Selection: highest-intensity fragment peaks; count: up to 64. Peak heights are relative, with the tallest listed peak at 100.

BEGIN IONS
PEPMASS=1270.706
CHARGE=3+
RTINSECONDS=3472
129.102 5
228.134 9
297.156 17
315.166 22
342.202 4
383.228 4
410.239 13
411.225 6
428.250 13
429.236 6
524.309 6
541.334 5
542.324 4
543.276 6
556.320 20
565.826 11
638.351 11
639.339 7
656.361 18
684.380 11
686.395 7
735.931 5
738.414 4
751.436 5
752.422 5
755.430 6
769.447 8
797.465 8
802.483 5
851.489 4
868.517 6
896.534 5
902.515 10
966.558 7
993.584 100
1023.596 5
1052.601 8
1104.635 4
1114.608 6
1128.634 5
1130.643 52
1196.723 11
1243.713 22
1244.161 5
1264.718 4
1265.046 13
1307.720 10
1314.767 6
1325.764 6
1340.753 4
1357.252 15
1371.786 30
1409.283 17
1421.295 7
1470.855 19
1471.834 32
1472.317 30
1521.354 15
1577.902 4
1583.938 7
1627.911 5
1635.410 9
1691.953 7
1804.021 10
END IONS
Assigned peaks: y(5) 556.320 | y(6) 684.380 | y(7) 797.465 | y(8) 896.534 | y(9) 993.584 | y(10) 1130.643 | y(10)++ 565.826 | y(12) 1314.767 | y(13) 1371.786 | y(13)++ 686.395 | y(14) 1470.855 | y(14)++ 735.931 | y(15) 1583.938 | y(17) 1804.021 | y(17)++ 902.515 | y(18)++ 966.558 | y(20)++ 1104.635 | y(23)++ 1307.720 | y(24)++ 1357.252 | y(25)++ 1421.295 | y(27)++ 1521.354 | y(28)++ 1577.902 | y(29)++ 1635.410 | y(30)++ 1691.953 | b(2) 228.134 | b(3) 315.166 | b(4) 428.250 | b(5) 541.334 | b(6) 656.361 | b(7) 769.447 | b(8) 868.517 | b(11) 1196.723 | b(12) 1325.764 | b(24)++ 1340.753 | b(25)++ 1409.283 | b(29)++ 1627.911 | b(3)-H2O 297.156 | b(4)-H2O 410.239 | b(4)-NH3 411.225 | b(5)-NH3 524.309 | b(6)-H2O 638.351 | b(6)-NH3 639.339 | b(7)-H2O 751.436 | b(7)-NH3 752.422 | b(8)-NH3 851.489 | p-H2O+++ 1264.718 | p-NH3+++ 1265.046 | ILD internal 342.202 | SILD internal 429.236
Rank 1: INSILDIVTKVENYYLKGYIVGAIHPVIQPVGQR
Est. probability: 90%
Mods: none; Matched intensity: 80%; Bonds covered: 24 of 33; Species: Homo sapiens; Measured neutral mass: 3809.096 Da; Order not shown by the fragments: I1-N2, N13-Y14, Y15-L16, G18-Y19, A23-I24, P30-R34

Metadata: This sample is of Homo sapiens origin. Digestion enzyme: trypsin. The technique used to fragment the peptides was HCD.